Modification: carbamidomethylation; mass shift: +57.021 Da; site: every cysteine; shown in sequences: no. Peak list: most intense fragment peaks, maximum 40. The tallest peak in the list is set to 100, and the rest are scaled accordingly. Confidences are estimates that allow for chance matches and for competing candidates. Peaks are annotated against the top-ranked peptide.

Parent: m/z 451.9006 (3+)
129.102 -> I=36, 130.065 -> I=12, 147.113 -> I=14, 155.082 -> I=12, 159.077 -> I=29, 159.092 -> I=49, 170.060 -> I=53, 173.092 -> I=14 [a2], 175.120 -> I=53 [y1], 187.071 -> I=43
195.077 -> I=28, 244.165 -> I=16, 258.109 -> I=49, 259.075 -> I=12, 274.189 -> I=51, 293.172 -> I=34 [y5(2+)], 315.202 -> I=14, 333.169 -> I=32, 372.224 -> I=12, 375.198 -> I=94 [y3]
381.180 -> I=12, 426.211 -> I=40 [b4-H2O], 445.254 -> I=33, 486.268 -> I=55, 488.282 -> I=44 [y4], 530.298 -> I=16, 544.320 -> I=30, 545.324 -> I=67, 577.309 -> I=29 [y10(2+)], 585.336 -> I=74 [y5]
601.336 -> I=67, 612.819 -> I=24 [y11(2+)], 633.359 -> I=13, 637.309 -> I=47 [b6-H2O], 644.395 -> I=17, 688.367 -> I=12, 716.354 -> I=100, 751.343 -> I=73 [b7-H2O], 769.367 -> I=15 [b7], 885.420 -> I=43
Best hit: EASRPNNPIAER
P(correct): 99%
Modified residues: none
Theoretical neutral mass: 1352.6797 Da
Observed mass: 1352.680 Da
Residues whose order the peaks leave open: S3-N7, A10-E11

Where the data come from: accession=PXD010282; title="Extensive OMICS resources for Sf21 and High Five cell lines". Organisms in this study: Spodoptera frugiperda and Trichoplusia ni. The sample: strain: High Five; material: cells; extract: tryptic peptides, high pH reversed-phase prefractionated; method: MaxQuant Andromeda peak list, HCD FTMS. Protease for the digest: trypsin. These are deconvoluted peaks, so an ion of higher charge, the precursor included, can appear at its 1+ m/z.